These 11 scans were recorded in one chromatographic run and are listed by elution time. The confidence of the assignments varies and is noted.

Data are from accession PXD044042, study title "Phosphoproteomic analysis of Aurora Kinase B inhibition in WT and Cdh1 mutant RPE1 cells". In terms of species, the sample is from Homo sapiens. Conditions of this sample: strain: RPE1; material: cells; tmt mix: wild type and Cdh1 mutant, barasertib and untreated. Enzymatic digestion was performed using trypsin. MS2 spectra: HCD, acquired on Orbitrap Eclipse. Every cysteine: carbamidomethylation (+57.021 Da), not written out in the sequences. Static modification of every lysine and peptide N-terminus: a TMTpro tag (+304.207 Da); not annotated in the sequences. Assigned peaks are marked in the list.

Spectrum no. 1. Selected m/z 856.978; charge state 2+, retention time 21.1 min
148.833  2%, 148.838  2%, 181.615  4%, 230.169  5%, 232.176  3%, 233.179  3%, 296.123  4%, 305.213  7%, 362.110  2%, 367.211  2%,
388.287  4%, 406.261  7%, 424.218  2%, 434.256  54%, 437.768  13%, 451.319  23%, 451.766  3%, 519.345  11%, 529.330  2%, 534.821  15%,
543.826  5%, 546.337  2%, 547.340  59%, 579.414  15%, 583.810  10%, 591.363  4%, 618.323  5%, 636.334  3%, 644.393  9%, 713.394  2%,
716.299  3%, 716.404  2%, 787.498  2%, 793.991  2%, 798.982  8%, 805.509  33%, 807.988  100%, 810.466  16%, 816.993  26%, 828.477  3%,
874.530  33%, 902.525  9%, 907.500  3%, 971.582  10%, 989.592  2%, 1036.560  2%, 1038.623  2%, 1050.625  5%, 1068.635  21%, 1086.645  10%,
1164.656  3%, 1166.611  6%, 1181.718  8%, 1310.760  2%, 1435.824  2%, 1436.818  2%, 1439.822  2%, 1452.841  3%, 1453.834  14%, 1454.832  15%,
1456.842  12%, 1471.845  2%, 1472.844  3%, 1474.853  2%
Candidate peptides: unassigned

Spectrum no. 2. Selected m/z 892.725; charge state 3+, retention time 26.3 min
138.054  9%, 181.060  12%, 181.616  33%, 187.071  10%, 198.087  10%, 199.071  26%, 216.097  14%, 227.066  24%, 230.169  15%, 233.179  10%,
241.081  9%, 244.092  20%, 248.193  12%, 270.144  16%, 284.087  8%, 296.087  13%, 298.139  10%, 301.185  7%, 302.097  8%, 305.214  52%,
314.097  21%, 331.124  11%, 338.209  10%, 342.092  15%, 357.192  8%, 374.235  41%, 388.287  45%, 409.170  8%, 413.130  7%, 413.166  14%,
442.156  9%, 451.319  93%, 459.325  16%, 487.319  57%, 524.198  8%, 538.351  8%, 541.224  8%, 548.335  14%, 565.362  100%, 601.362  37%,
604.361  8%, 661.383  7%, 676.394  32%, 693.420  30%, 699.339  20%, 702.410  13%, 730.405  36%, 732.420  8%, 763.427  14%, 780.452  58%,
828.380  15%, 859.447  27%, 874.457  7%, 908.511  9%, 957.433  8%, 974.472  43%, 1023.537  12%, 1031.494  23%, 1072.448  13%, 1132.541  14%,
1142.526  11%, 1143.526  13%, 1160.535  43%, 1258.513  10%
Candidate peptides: unidentified

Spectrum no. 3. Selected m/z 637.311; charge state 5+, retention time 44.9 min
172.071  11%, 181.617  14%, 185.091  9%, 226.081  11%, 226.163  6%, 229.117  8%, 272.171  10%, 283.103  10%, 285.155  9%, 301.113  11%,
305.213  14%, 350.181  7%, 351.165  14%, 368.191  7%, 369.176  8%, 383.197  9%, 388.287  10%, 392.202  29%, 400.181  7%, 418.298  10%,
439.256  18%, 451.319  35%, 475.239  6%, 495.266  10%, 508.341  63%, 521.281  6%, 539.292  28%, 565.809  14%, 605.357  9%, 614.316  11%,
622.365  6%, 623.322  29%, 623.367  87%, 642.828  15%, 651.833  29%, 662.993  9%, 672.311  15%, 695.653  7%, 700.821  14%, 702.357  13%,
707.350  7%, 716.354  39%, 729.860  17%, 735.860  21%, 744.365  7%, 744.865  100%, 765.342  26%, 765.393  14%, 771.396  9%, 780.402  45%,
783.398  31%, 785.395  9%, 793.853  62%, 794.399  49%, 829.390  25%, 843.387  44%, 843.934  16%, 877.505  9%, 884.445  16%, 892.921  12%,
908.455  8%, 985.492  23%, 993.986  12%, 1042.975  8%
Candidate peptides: unassigned

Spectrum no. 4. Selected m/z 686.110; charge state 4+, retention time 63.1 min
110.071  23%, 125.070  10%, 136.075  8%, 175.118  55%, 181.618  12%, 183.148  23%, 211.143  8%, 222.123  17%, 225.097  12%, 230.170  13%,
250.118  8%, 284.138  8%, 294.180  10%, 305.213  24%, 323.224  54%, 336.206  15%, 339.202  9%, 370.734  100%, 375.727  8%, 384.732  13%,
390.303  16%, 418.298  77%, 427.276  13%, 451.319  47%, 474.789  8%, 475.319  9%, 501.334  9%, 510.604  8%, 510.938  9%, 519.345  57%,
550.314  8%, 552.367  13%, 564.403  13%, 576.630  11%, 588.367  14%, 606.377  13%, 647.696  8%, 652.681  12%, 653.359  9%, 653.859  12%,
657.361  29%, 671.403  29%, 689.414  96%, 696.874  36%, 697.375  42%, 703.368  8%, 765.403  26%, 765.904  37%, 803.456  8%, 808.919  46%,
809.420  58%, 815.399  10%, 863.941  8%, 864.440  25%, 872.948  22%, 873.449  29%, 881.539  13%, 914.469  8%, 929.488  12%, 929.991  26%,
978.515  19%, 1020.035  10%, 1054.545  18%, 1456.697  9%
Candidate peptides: no reliable match

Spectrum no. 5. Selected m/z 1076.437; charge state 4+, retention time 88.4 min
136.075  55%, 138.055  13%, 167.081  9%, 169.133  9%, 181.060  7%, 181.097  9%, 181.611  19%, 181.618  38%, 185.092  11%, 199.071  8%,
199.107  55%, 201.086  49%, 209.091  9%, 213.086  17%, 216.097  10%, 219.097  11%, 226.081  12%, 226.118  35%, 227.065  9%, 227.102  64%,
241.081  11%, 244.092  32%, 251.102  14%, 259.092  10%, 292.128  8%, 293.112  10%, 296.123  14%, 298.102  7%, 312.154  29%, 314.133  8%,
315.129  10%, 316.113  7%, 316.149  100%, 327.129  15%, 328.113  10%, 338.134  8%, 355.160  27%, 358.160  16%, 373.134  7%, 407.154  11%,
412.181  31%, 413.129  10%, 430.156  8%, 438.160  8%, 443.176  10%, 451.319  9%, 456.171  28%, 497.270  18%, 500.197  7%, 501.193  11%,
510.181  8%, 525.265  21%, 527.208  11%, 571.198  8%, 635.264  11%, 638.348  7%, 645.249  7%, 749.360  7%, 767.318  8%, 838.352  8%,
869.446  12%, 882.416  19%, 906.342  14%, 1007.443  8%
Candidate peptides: unknown

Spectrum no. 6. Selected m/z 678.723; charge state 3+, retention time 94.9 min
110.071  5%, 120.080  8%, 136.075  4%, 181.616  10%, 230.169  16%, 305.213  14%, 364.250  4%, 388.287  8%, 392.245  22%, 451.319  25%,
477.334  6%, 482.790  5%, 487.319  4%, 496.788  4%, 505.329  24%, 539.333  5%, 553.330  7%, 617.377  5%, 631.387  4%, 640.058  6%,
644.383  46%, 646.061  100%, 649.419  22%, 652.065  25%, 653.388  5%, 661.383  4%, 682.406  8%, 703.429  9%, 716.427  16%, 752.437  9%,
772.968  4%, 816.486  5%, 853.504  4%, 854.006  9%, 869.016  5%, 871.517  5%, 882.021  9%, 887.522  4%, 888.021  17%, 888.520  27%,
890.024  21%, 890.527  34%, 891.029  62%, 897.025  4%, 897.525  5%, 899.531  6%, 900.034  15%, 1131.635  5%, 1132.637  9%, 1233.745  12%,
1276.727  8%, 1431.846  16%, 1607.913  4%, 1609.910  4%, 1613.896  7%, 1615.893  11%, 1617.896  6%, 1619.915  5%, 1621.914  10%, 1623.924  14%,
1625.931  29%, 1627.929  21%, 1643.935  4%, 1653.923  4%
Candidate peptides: unassigned

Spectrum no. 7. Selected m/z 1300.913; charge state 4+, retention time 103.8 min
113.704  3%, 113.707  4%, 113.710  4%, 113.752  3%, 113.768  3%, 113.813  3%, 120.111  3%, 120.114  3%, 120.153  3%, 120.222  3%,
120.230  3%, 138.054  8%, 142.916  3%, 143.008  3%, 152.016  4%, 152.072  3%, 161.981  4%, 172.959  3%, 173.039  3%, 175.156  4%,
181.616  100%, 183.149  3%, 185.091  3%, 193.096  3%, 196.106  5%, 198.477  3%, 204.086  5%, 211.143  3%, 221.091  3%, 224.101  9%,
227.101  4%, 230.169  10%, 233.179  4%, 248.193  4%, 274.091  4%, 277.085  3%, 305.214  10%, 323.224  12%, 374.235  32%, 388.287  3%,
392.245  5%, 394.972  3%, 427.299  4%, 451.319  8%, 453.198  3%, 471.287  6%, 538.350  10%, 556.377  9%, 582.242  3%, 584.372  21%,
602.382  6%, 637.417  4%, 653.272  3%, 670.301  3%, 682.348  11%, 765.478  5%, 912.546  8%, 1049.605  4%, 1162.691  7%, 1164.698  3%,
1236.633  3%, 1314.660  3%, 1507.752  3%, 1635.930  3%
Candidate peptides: unidentified

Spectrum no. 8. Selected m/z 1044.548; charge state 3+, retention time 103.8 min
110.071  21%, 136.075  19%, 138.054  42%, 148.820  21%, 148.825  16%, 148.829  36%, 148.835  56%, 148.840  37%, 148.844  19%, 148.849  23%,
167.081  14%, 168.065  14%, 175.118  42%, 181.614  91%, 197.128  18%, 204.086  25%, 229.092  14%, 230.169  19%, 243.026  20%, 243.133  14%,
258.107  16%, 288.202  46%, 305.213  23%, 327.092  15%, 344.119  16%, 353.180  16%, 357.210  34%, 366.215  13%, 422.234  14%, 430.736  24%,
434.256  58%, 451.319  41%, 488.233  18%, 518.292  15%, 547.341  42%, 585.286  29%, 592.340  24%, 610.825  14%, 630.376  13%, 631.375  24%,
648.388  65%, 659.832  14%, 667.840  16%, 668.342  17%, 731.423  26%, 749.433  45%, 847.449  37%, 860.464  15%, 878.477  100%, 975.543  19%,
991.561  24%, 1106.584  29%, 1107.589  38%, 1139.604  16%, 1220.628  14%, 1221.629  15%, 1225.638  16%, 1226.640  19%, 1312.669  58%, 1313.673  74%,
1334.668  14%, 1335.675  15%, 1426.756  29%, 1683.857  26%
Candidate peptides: unknown

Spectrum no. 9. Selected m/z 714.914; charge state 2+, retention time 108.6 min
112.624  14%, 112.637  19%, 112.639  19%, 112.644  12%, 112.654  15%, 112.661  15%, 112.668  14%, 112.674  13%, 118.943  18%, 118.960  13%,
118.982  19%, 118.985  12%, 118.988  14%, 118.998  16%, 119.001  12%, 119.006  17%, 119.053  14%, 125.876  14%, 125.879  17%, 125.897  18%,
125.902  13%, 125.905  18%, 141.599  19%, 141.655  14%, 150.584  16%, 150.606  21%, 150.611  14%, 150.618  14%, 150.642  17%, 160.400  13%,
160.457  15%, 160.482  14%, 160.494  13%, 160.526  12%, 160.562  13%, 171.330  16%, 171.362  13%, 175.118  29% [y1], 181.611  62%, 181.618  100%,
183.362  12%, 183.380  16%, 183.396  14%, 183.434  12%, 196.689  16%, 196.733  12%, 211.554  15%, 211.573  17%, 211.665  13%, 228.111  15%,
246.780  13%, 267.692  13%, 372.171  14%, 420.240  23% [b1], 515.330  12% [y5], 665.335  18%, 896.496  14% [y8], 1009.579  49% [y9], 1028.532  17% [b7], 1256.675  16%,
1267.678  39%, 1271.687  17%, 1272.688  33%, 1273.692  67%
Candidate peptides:
1. DLSFFGGLLR (confidence 0.70)

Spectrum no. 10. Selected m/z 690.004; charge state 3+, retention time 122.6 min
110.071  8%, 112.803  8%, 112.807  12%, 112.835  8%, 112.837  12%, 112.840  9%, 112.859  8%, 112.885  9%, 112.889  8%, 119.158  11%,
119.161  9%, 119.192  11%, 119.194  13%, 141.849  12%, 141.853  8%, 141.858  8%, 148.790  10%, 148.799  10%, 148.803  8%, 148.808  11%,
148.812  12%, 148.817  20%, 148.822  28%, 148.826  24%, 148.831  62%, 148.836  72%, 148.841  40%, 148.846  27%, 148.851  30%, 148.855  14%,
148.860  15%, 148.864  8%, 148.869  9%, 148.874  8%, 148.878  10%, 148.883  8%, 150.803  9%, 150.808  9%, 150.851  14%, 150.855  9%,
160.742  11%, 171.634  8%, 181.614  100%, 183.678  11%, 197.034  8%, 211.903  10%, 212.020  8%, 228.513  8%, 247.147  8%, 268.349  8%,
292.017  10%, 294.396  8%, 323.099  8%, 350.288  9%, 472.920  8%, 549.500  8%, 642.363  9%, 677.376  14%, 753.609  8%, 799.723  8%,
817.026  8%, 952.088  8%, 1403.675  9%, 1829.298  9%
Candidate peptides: no reliable match

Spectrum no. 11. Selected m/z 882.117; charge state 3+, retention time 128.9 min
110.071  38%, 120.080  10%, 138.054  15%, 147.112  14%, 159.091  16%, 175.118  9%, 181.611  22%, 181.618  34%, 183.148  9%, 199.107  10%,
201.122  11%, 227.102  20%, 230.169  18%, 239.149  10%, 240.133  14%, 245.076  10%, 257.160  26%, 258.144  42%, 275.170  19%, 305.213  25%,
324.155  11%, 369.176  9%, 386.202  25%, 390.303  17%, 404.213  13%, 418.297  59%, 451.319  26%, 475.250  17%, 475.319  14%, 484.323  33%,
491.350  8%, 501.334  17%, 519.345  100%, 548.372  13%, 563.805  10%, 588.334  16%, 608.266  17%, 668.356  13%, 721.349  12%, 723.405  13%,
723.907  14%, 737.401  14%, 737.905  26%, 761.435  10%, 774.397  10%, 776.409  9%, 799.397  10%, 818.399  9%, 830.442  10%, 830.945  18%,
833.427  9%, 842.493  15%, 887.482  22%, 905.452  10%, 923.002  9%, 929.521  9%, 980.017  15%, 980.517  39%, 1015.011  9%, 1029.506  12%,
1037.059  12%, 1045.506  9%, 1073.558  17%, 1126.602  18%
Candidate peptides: no confident match